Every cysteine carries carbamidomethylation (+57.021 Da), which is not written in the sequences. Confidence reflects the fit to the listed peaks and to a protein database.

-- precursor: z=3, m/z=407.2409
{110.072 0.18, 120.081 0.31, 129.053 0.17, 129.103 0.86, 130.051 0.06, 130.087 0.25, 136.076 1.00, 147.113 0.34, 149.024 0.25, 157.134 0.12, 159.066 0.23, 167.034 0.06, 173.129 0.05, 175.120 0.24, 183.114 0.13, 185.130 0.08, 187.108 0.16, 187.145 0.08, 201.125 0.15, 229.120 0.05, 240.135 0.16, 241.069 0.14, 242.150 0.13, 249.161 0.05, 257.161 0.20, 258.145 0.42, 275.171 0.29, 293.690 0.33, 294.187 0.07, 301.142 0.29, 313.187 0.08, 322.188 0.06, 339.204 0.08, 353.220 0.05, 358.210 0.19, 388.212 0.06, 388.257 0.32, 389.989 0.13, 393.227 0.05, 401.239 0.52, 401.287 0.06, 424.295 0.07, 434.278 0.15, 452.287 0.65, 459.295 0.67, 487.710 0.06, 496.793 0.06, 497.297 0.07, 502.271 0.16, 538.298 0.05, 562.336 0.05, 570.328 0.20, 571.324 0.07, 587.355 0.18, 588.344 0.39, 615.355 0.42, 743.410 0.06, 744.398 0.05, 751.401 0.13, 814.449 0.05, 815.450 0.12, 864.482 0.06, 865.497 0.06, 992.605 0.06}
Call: VQKLYEALQK
Match probability: 0.80
Alternative assignments: QVKLYEALQK, probability 0.20
The peaks leave doubt about the order of one residue pair.
Peak assignments (best match): 129.10 = y1-H2O, 130.09 = y1-NH3, 136.08 = imm. Y, 147.11 = y1, 157.13 = int AL-CO, 185.13 = int AL, 242.15 = int LQ, 257.16 = y2-H2O, 258.15 = y2-NH3, 275.17 = y2, 313.19 = int ALQ, 339.20 = b3-NH3, 388.26 = y3, 401.24 = prec-H2O(3+), 452.29 = b4-NH3, 459.30 = y4, 496.79 = y8(2+), 497.30 = y8(2+) iso1, 570.33 = y5-H2O, 588.34 = y5, 615.36 = b5-NH3, 743.41 = b6-H2O, 744.40 = b6-NH3, 751.40 = y6, 814.45 = b7-H2O, 864.48 = y7

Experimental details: The specimen is from Homo sapiens. Fragmentation: HCD.